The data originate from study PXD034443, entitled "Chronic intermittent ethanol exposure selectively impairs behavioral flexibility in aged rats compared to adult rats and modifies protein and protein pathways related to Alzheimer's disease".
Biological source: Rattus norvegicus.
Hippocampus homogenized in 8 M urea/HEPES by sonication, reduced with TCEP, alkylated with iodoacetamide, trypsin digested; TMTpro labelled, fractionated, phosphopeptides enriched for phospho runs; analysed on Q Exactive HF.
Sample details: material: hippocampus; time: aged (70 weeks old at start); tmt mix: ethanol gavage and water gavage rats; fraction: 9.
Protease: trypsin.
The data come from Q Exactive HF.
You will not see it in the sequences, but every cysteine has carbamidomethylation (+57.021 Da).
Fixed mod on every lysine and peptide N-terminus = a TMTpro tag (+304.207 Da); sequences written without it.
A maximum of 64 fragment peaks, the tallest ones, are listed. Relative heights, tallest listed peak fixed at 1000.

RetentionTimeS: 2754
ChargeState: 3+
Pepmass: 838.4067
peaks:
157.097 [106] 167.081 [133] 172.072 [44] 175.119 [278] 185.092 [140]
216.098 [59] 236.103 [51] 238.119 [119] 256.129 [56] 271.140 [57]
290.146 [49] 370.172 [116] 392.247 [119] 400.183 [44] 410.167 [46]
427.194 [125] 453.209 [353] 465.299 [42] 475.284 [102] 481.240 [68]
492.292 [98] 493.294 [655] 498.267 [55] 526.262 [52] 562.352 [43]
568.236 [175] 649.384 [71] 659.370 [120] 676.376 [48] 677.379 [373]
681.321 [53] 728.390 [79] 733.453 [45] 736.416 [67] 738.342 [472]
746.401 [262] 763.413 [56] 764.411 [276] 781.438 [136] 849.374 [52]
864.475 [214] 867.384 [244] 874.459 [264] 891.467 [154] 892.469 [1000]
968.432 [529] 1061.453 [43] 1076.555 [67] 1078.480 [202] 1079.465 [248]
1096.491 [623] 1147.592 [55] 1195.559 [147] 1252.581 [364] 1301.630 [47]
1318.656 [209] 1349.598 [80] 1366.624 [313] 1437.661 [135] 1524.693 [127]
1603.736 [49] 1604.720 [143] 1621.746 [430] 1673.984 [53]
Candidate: STPSSQPSANGVQTEGLDYDR
ID confidence: confident
Mods: only the fixed ones | Chemical formula: C98[13C]7H166N28[15N]2O41 | Calculated mass: 2512.2002 Da | Mass error: -0.8 ppm | Bond coverage: 19 of 20 | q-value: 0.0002 | Species: Rattus norvegicus
Annotated peaks: 892.469 -> b6 | 493.294 -> b2 | 1096.491 -> y9 | 968.432 -> y8 | 738.342 -> y6 | 1621.746 -> y15 | 677.379 -> b4 | 1252.581 -> y11 | 453.209 -> y3 | 1366.624 -> y12 | 175.119 -> y1 | 764.411 -> b5 | 874.459 -> b6-H2O | 746.401 -> b5-H2O | 1079.465 -> y9-NH3 | 867.384 -> y7 | 864.475 -> a6 | 1318.656 -> b11 | 1078.480 -> y9-H2O | 568.236 -> y4 | 1195.559 -> y10 | 1604.720 -> y15-NH3 | 185.092 -> int(PS) | 1437.661 -> y13 | 167.081 -> int(PS-H2O) | 1524.693 -> y14 | 427.194 -> int(PSANG) | 659.370 -> b4-H2O | 238.119 -> int(PSA-H2O) | 392.247 -> b1 | 370.172 -> int(PSAN) | 157.097 -> int(GV) | 475.284 -> b2-H2O | 1349.598 -> y12-NH3 | 649.384 -> a4 | 1076.555 -> b8 | 736.416 -> a5 | 216.098 -> int(SQ) | 271.140 -> int(NGV) | 256.129 -> int(PSA) | 1147.592 -> b9 | 681.321 -> y5 | 849.374 -> y7-H2O | 526.262 -> int(PSANGV) | 290.146 -> y2 | 1603.736 -> y15-H2O | 1301.630 -> b11-NH3 | 400.183 -> int(PSSQ) | 172.072 -> int(NG) | 562.352 -> a3 | 465.299 -> a2